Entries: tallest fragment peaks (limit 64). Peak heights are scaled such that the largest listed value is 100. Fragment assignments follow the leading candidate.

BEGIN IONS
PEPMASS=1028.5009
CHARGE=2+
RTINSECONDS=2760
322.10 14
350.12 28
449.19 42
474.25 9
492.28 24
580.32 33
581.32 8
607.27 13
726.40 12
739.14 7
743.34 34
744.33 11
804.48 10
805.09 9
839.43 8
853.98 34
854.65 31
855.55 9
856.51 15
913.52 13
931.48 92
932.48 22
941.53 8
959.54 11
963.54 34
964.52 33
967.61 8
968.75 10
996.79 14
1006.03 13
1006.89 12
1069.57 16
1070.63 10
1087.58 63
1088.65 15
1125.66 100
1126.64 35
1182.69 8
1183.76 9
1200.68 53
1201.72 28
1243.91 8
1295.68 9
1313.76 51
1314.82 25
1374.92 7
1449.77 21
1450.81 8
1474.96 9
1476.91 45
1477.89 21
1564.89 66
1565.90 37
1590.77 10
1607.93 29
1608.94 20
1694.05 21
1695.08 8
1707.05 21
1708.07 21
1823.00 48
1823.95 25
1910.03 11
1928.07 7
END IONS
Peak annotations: a2 at 322.10, b2 at 350.12, b3 at 449.19, y4-H2O at 474.25, y4 at 492.28, b4 at 580.32, b4 13C at 581.32, y5 at 607.27, y12 2+ at 739.14, b5 at 743.34, b5 13C at 744.33, y13 2+ at 804.48, y14 2+ at 853.98, b6 at 856.51, y8-H2O at 913.52, y8 at 931.48, y8 13C at 932.48, a7 at 941.53, y9-H2O at 1069.57, y9-H2O 13C at 1070.63, y9 at 1087.58, y9 13C at 1088.65, b8 at 1125.66, b8 13C at 1126.64, y10-H2O at 1182.69, y10 at 1200.68, y10 13C at 1201.72, y11-H2O at 1295.68, y11 at 1313.76, y11 13C at 1314.82, b11 at 1449.77, b11 13C at 1450.81, y12 at 1476.91, y12 13C at 1477.89, b12 at 1564.89, b12 13C at 1565.90, y13-NH3 at 1590.77, y13 at 1607.93, y13 13C at 1608.94, y14 at 1707.05, y14 13C at 1708.07, b14 at 1823.00, b14 13C at 1823.95, b15 at 1910.03
Proposed sequence: (+57.02)-YEVMYIIRPNIDEESK [0.35]

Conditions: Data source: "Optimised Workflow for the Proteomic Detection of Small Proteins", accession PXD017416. The origin of the sample is Bacillus subtilis subsp. subtilis str. 168. Conditions of this sample: strain: 168 trp+; material: cells (intracellular proteins); extract: Lys-C digest; method: LTQ Orbitrap Elite, CID. The fragments were produced by CID. Expect fragment mass errors of up to 0.5 m/z.